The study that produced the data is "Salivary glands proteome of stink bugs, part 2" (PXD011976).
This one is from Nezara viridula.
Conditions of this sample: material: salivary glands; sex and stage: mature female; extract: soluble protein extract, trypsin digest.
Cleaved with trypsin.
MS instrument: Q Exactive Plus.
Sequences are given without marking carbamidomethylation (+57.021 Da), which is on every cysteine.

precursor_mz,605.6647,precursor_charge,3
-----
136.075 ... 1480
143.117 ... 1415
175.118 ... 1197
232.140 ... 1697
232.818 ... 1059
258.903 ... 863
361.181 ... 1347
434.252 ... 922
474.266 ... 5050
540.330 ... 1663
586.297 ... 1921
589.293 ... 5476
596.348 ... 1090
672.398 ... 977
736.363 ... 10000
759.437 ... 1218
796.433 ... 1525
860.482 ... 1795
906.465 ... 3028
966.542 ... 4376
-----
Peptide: LSHFTPLLGIFDLEGR
Conf.: 99%
Modifications: none
Chemical formula: C85H131N21O23
Intensity explained: 74%
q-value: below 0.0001
Protein's organism: Nezara viridula
Observed mass: 1813.972 Da
Order taken from the database: L1-T5, P6-L7
Identified fragments: {"175.118": "y1", "232.140": "y2", "361.181": "y3", "474.266": "y4", "589.293": "y5", "736.363": "y6", "906.465": "y8", "586.297": "b5", "796.433": "b7", "966.542": "b9"}